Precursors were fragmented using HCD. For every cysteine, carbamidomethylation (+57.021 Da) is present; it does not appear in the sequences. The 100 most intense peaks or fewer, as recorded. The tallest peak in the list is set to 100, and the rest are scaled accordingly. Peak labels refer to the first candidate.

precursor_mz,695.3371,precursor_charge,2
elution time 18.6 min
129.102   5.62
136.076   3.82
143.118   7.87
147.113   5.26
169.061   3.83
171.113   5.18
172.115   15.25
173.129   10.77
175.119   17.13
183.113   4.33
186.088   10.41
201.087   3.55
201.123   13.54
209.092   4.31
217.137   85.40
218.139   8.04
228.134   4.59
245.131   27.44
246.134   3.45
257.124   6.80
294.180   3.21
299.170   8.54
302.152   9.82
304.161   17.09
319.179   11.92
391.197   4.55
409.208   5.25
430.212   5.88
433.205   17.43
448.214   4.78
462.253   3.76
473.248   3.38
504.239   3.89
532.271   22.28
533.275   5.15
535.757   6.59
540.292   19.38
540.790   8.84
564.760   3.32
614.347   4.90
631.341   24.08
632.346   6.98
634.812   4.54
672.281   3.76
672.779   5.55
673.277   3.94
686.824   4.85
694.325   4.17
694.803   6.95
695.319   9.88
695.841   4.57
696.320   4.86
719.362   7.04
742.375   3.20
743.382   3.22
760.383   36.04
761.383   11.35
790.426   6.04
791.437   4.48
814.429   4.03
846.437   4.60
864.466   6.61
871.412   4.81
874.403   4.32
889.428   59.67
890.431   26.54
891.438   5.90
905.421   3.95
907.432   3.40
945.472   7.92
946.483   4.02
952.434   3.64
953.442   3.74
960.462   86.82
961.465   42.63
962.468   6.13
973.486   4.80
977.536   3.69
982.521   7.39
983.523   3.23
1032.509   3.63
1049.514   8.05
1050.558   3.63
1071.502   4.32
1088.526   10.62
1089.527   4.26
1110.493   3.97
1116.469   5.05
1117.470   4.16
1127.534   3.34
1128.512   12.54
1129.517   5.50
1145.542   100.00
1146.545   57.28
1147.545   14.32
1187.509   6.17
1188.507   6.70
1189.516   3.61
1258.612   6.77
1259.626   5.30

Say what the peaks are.
mz,ion
175.119,y1
304.161,y2
433.205,y3
532.271,y4
631.341,y5
760.383,y6
889.428,y7
960.462,y8
1088.526,y9
1145.542,y10
245.131,b2
302.152,b3
430.212,b4
742.375,y6-H2O
871.412,y7-H2O
1071.502,y9-NH3
535.757,y9-H2O^2
1127.534,y10-H2O
1128.512,y10-NH3
564.760,y10-NH3^2
217.137,a2
686.824,precursor-NH3^2
143.118,LG-CO internal
171.113,LG internal
186.088,GQ internal
201.087,AE internal
257.124,GQA internal
299.170,LGQ internal
218.139,a2 isotope
246.134,b2 isotope
533.275,y4 isotope
632.346,y5 isotope
761.383,y6 isotope
890.431,y7 isotope
891.438,y7 2nd isotope
961.465,y8 isotope
962.468,y8 2nd isotope
1089.527,y9 isotope
1129.517,y10-NH3 isotope
1146.545,y10 isotope
1147.545,y10 2nd isotope

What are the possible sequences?
  MLGQAEEVVQ(+0.98)ER (0.99)

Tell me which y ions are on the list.
y1, y2, y3, y4, y5, y6, y7, y8, y9 and y10.

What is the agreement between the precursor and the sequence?
The expected m/z is 695.3376, making the error -0.7 ppm.

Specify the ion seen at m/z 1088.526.
m/z 1088.526 is identified as y9, representing the last 9 residues (QAEEVVQER), charge 1+.